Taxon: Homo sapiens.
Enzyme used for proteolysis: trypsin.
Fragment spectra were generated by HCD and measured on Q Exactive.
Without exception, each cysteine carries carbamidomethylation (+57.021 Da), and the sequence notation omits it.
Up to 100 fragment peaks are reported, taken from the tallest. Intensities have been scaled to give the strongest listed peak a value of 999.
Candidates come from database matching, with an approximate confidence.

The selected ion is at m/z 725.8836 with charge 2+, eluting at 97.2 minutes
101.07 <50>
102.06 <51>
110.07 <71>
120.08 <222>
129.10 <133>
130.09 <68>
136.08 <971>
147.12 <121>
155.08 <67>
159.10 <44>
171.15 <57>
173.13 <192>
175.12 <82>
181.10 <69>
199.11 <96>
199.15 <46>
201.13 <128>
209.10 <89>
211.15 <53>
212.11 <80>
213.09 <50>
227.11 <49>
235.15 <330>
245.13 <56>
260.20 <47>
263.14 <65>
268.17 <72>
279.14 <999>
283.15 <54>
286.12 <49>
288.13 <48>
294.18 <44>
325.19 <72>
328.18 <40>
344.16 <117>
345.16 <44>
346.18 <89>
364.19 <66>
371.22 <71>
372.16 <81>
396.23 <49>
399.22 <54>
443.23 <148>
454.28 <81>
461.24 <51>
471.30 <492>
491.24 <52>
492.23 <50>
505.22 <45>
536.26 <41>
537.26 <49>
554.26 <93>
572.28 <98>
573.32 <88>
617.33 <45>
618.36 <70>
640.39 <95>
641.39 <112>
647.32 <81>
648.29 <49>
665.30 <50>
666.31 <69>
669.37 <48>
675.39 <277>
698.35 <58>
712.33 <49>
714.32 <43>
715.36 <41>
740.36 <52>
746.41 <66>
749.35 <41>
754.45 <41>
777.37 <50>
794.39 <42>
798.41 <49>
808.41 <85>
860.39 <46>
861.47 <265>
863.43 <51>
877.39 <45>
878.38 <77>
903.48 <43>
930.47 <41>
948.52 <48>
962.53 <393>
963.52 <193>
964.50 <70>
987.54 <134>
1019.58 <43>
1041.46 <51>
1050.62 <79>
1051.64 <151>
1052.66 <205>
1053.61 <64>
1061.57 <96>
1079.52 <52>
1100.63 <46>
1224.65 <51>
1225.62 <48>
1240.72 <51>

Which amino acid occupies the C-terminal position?
Lysine [K].

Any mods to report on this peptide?
No, none to report.

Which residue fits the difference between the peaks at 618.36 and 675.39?
Between the peaks lies a gap of 57.03, matching glycine (G), for which the residue mass is 57.02.

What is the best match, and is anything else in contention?
EPYVTWGFPNLK [0.99]

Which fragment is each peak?
y_1 +K 147.12; y_2 +L 260.20; y_4 +PN 471.30; y_5 +F 618.36; y_6 +G 675.39; y_7 +W 861.47; y_8 +T 962.53; y_10 +YV 1224.65; b_2 +EP 227.11; y_1-H2O 129.10; y_1-NH3 130.09; y_4-NH3 454.28; b_2-H2O 209.10; b_3-H2O 372.16; b_5-H2O 572.28; a_1 102.06; a_2 199.11; internal PNL 325.19; internal TWG 345.16; internal YVT-H2O 346.18; internal YVT 364.19; internal TWGF 492.23; internal PYVTW 647.32; imm. F 120.08; imm. Y 136.08; imm. W 159.10

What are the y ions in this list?
y1, y2, y4, y5, y6, y7, y8 and y10.

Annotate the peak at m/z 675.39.
The peak at m/z 675.39 is the ion y_6, which here means the last 6 residues (GFPNLK), charge 1+.

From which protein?
Ribosomal protein uL30-like (RPL7L1, Q6DKI1), residues 144 to 155.

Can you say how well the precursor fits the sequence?
theoretical_mz=725.8719; error=+16.1 ppm.